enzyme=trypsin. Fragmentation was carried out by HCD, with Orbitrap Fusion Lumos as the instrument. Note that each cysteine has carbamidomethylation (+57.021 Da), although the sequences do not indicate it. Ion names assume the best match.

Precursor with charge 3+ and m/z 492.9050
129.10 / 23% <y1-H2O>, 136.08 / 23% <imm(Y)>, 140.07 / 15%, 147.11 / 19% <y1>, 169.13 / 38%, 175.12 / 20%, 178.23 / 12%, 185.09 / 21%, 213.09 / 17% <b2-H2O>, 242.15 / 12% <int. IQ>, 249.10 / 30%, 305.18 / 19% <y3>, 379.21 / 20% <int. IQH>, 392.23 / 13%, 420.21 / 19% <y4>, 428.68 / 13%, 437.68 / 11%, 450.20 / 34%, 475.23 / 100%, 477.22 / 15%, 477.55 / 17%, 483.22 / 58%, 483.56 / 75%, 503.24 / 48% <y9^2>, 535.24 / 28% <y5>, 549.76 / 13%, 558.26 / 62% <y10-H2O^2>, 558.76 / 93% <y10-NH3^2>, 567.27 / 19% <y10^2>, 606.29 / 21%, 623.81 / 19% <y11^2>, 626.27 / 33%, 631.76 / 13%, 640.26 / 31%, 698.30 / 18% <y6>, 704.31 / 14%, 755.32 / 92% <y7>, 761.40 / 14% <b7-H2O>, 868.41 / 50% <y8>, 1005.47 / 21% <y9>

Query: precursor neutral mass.
Applying (m/z − 1.00728) × 3 yields 1475.693 Da.

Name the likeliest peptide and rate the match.
1. ETIQHIGYDDSAK - 99%

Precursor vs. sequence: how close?
The calculated m/z comes out at 492.9037, for an error of +2.7 ppm.

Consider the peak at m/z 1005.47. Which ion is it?
The ion y9 accounts for m/z 1005.47: the last 9 residues (HIGYDDSAK), charge 1+.

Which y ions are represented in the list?
y1, y3, y4, y5, y6, y7, y8, y9, y10 and y11.